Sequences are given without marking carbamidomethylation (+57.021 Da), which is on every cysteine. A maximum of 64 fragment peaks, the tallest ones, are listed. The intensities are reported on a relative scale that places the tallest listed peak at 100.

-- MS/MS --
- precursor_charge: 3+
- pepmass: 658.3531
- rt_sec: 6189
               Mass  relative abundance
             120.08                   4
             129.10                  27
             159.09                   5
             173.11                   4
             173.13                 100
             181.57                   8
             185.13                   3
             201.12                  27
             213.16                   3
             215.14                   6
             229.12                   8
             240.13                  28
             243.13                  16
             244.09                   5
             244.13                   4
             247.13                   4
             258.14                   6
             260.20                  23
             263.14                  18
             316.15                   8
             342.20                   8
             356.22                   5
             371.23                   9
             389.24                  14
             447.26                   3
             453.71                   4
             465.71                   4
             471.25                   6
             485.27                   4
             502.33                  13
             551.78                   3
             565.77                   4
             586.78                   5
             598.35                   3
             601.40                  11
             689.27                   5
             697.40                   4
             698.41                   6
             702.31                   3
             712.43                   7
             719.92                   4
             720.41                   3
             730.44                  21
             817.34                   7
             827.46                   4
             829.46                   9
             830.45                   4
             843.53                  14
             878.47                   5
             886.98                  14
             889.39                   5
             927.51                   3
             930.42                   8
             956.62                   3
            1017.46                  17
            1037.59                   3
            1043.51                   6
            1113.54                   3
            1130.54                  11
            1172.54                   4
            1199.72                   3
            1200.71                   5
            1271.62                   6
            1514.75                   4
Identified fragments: 173.13: a2 | 201.12: b2 | 213.16: internal-VI | 215.14: internal-IE-CO | 229.12: internal-LD | 240.13: internal-EK-H2O | 243.13: internal-IE | 244.09: internal-DQ | 258.14: internal-EK | 260.20: y2 | 316.15: b3 | 342.20: internal-IEV | 356.22: internal-LIE | 371.23: y3-H2O | 389.24: y3 | 502.33: y4 | 565.77: b10^2+ | 601.40: y5 | 712.43: y6-H2O | 719.92: y12-NH3^2+ | 730.44: y6 | 829.46: y14^2+ | 843.53: y7 | 878.47: y15-NH3^2+ | 886.98: y15^2+ | 889.39: b8 | 956.62: y8 | 1017.46: b9 | 1130.54: b10
Best match: SLDSDQKDQLIEVIEKL [very strong]
Mods: none
Share of listed intensity explained: 68%
Bonds covered: 10 of 16

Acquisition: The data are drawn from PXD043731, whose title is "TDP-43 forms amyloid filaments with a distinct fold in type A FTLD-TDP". Sample origin: Homo sapiens. The proteins had been digested by chymotrypsin. Recorded with HCD fragmentation (instrument: Orbitrap Eclipse).